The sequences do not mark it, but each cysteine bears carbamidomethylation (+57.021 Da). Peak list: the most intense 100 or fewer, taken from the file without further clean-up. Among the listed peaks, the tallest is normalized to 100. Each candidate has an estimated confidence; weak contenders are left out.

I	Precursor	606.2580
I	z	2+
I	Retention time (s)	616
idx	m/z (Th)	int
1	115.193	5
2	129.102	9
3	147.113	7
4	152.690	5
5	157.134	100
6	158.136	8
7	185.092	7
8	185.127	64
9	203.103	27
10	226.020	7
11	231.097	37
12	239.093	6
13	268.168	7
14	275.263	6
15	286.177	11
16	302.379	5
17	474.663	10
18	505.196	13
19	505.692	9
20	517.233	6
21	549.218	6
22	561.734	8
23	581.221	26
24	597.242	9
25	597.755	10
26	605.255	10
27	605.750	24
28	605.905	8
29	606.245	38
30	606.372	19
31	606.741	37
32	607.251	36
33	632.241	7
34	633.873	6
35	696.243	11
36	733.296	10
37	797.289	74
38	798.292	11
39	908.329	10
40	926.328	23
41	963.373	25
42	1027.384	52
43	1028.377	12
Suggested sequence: ALTETDGDM[Oxidation]DK [99%]
Elemental formula: C47H78N12O23S
Calculated monoisotopic mass: 1210.5023 Da
Mass error: -0.7 ppm
Explained intensity: 64%
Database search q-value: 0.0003
Organism: Bacillus subtilis
Precursor neutral mass: 1210.501 Da
Fragment assignments:
a2	157.134
y7	797.289
b2	185.127
y9	1027.384
int. TE	231.097
int. TE-CO	203.103
y5	581.221
y8	926.328
y9-H2O++	505.196
y7 13C	798.292
b3	286.177
y6	696.243
y7-CH4SO	733.296
y8-H2O	908.329
p-NH3++	597.755
p-H2O++	597.242
y1-H2O	129.102
y10-H2O++	561.734
a2 13C	158.136
b3-H2O	268.168
y1	147.113

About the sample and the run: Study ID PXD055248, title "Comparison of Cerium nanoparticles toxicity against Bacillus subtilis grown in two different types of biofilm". Organism(s): Bacillus subtilis. Experimental condition: strain: NCIB3610. Peptides were produced with trypsin as the protease. The peptides were measured on Q Exactive.